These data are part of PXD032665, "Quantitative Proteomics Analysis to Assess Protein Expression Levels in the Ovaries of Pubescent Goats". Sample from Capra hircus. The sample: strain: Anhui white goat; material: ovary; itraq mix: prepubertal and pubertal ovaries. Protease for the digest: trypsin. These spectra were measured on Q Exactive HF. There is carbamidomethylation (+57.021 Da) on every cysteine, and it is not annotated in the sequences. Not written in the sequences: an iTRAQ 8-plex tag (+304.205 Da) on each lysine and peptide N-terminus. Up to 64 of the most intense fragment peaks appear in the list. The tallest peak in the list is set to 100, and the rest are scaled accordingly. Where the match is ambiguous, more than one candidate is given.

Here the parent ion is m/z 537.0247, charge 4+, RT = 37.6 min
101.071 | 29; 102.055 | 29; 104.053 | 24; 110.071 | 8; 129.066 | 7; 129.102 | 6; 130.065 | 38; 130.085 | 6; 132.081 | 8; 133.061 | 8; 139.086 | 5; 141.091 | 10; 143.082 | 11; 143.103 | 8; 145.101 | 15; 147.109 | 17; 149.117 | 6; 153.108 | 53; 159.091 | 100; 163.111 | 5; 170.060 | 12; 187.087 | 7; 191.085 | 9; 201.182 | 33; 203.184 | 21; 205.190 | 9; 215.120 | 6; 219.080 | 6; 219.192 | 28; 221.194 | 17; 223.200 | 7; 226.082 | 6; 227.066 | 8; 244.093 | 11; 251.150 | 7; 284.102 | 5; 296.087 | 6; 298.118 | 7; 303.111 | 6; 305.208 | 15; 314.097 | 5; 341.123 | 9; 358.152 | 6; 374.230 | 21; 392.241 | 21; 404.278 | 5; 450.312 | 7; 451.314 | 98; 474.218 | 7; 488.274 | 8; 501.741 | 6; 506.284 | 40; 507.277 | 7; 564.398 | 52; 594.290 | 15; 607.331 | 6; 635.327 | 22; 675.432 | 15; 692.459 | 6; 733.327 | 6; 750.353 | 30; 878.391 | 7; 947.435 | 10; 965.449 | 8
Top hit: SNEDQSMGNWQIK, probability 99%
Modified residues: only the fixed ones | Calculated mass: 2144.0782 Da | Mass error: -3.9 ppm | Explained intensity: 54% | Bond coverage: 8 of 12 | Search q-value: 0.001 | Neutral mass: 2144.070 Da | Residues whose order the peaks leave open: Q5-S6, M7-W10
Peak assignments: immonium Q = 101.071; immonium E = 102.055; immonium M = 104.053; immonium W = 159.091; internal SM-CO = 191.085; internal SM = 219.080; internal NE-H2O = 226.082; internal NE = 244.093; internal MGN = 303.111; tag ion = 305.208; internal GNW = 358.152; b1 = 392.241; y1 = 451.314; b2-H2O = 488.274; b2 = 506.284; y2 = 564.398; a3 = 607.331; b3 = 635.327; y3-NH3 = 675.432; y3 = 692.459; b4-NH3 = 733.327; b4 = 750.353; b6-H2O = 947.435; b6 = 965.449